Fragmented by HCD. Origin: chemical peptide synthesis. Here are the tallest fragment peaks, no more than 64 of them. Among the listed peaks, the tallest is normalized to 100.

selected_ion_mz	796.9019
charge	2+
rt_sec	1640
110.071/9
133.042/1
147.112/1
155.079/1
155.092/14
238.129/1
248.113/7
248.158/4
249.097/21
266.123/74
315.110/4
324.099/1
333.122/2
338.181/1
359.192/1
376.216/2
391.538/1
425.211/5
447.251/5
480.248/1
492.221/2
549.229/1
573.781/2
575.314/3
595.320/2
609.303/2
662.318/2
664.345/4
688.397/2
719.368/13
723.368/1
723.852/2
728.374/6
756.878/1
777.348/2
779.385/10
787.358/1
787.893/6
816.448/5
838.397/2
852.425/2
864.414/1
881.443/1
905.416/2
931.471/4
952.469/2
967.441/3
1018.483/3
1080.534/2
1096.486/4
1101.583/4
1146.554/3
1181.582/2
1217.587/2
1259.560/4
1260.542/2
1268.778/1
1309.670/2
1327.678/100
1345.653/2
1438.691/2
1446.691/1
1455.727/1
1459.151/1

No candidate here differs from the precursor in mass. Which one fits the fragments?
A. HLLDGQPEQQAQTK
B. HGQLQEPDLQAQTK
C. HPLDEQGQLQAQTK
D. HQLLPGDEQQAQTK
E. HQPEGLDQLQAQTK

Option: E; peptide: HQPEGLDQLQAQTK. The counts of b and y ions that match are 16 for A, 17 for B, 19 for C, 18 for D and 26 for E.

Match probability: 0.99
Fragment ions: {"147.11": "y1", "248.16": "y2", "376.22": "y3", "447.25": "y4", "575.31": "y5", "688.40": "y6", "816.45": "y7", "931.47": "y8", "1101.58": "y10", "1327.68": "y12", "664.35": "y12^2", "1455.73": "y13", "728.37": "y13^2", "266.12": "b2", "492.22": "b4", "662.32": "b6", "777.35": "b7", "905.42": "b8", "1018.48": "b9", "1146.55": "b10", "573.78": "b10^2", "1217.59": "b11", "609.30": "b11^2", "1345.65": "b12", "1446.69": "b13", "723.85": "b13^2", "359.19": "y3-NH3", "1309.67": "y12-H2O", "1438.69": "y13-NH3", "719.37": "y13-H2O^2", "248.11": "b2-H2O", "249.10": "b2-NH3", "238.13": "a2", "787.89": "precursor-H2O^2", "110.07": "immonium H"}